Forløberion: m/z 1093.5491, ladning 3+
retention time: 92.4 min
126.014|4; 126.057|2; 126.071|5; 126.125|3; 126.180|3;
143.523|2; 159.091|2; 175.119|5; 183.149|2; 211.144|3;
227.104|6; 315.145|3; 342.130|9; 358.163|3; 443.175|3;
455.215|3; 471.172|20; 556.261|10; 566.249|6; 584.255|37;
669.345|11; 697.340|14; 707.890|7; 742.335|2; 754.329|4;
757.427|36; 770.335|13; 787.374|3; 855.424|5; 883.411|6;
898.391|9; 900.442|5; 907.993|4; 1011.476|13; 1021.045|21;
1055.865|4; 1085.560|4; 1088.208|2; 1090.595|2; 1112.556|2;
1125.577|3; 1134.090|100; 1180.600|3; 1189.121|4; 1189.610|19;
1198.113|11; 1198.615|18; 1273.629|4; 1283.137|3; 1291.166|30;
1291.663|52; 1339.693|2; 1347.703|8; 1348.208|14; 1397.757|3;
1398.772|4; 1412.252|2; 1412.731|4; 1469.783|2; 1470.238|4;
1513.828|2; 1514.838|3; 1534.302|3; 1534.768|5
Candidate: IPEDEIWQPEPESVDVPARPITNTFLER via the M+1 peak
Estimated probability: 50%
Other possibilities: IPEDEIWQ(+0.98)PEPESVDVPARPITNTFLER - 35%
A deamidated peptide is hard to tell from a heavier isotope of the unmodified one.
Peak annotations for the first candidate:
126.014|4 unknown; 126.057|2 unknown; 126.071|5 unknown; 126.125|3 unknown; 126.180|3 unknown;
143.523|2 unknown; 159.091|2 Imm-W; 175.119|5 y1; 183.149|2 a2; 211.144|3 b2;
227.104|6 int PE; 315.145|3 int WQ; 342.130|9 int PED; 358.163|3 int DEI; 443.175|3 int EPES;
455.215|3 b4; 471.172|20 int PEDE; 556.261|10 a5; 566.249|6 b5-H2O; 584.255|37 b5;
669.345|11 a6; 697.340|14 b6; 707.890|7 y12++; 742.335|2 unknown; 754.329|4 unknown;
757.427|36 y13++; 770.335|13 int PEDEIW; 787.374|3 unknown; 855.424|5 a7; 883.411|6 b7;
898.391|9 unknown; 900.442|5 unknown; 907.993|4 y16++; 1011.476|13 b8; 1021.045|21 y18++;
1055.865|4 unknown; 1085.560|4 y19++; 1088.208|2 unknown; 1090.595|2 y9; 1112.556|2 unknown;
1125.577|3 y20-NH3++; 1134.090|100 y20++; 1180.600|3 unknown; 1189.121|4 y21-H2O++; 1189.610|19 y21-NH3++;
1198.113|11 y21++; 1198.615|18 y21++ 13C; 1273.629|4 unknown; 1283.137|3 unknown; 1291.166|30 y22++;
1291.663|52 y22++ 13C; 1339.693|2 unknown; 1347.703|8 y23++; 1348.208|14 y23++ 13C; 1397.757|3 y12-NH3;
1398.772|4 y12-NH3 13C; 1412.252|2 unknown; 1412.731|4 unknown; 1469.783|2 unknown; 1470.238|4 unknown;
1513.828|2 y13; 1514.838|3 y13 13C; 1534.302|3 unknown; 1534.768|5 unknown

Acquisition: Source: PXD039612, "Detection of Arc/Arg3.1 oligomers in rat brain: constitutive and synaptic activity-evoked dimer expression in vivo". The material is from Rattus norvegicus. The proteins were cleaved with trypsin. How were the spectra acquired? On Orbitrap Exploris 480, using HCD.